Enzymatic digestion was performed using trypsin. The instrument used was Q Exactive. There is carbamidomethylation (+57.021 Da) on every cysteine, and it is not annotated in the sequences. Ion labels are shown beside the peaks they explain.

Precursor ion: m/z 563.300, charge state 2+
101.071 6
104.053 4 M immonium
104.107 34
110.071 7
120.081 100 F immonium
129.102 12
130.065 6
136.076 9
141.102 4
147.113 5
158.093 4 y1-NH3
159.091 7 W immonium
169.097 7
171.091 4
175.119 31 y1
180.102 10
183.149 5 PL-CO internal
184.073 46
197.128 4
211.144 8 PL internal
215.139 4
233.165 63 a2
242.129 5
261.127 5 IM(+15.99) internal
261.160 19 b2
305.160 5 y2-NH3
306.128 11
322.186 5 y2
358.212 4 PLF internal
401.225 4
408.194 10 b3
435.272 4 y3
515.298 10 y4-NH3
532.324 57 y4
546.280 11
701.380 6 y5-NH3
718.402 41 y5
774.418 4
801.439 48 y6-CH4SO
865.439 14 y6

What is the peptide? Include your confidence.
{"FIM(+15.99)WPLFR": "99%"}

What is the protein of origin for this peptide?
Mitochondrial import inner membrane translocase subunit tim50 (tim50, Q874C1), residues 314 to 321.

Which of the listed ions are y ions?
y1, y2, y3, y4, y5 and y6.

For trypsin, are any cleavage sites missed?
None present.

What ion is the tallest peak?
m/z: 120.081 | Ion: F immonium | Description: the immonium ion of phenylalanine